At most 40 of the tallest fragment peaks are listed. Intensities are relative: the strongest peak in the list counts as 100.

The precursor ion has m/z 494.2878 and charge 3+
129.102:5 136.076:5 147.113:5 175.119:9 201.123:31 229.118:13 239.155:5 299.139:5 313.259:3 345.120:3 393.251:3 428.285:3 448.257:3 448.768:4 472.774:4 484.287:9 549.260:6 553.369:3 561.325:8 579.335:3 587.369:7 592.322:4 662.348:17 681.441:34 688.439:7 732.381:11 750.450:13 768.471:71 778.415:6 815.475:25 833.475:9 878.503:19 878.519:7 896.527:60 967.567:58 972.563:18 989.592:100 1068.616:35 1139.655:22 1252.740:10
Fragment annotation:
129.102: y1-H2O+
147.113: y1+
201.123: a2+
229.118: b2+
428.285: y4+
448.768: y8++
484.287: y9++
561.325: y11-H2O++
681.441: y6+
768.471: y7+
878.519: y8-H2O+
896.527: y8+
967.567: y9+
1068.616: y10+
1139.655: y11+
1252.740: y12+
Rank 1: DLLATAQSPRPALK (99%)
Modifications: none | Formula: C65H113N19O20 | Calculated mass: 1479.8409 Da | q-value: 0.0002 | Measured neutral mass: 1479.842 Da | Residues whose order the peaks leave open: D1-L2, P9-R10, P11-L13

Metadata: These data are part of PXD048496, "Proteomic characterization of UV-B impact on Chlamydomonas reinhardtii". Sample: Chlamydomonas reinhardtii. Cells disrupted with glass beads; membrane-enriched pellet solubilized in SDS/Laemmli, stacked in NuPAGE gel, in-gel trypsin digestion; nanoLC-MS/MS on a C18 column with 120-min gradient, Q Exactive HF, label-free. Sample details: material: cells, membrane-enriched pellet; treatment: UV-B; time: 16 h; medium: High Salt Medium. Proteins were digested with trypsin. Mass spectrometer used: Q Exactive HF.